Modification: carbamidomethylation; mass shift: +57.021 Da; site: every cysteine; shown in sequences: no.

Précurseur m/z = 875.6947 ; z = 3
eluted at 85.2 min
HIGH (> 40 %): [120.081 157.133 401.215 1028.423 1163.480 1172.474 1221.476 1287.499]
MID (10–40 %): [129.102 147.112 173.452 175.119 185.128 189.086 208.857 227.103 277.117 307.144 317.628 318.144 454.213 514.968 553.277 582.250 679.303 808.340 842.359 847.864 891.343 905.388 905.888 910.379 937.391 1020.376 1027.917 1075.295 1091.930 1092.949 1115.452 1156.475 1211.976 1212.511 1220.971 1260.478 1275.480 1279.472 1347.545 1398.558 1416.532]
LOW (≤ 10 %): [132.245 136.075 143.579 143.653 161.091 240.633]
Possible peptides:
* ALEEEEDDRPYDPEEEYDPER - confident, 99%
Mods: none
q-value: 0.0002
Precursor neutral mass: 2624.062 Da
Order taken from the database: A1-L2, E5-D7, R9-Y11, P13-E14, Y17-D18, P19-E20
Fragment annotation:
immonium Y 136.075
y2-H2O^2+ 143.579
a2 157.133
y1 175.119
b2 185.128
y3 401.215
y9^2+ 582.250
y5 679.303
y6 808.340
y13^2+ 847.864
y14^2+ 905.388
y14^2+ M+1 905.888
y7 937.391
y17^2+ 1091.930
y18^2+ 1156.475
y9 1163.480
y19-H2O^2+ 1211.976
y19^2+ 1220.971
y19^2+ M+1 1221.476
y10-H2O 1260.478
b11 1347.545
Likely co-fragmented peptide: TSFEDGSGECEVFCK (2+), giving y1 147.112, b2 189.086, y2 307.144, y3 454.213, y4 553.277, y9 1115.452, y10 1172.474, y11 1287.499, y12 1416.532

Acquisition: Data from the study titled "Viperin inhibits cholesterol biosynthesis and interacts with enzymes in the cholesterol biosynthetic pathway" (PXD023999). The sample was prepared from Homo sapiens. Sample details: strain: HEK293T; material: cells; genotype: 3x-FLAG empty vector; treatment: anti-FLAG pull-down; extract: anti-FLAG immunoprecipitation. The protease here was trypsin. Recorded with HCD fragmentation (instrument: Orbitrap Fusion).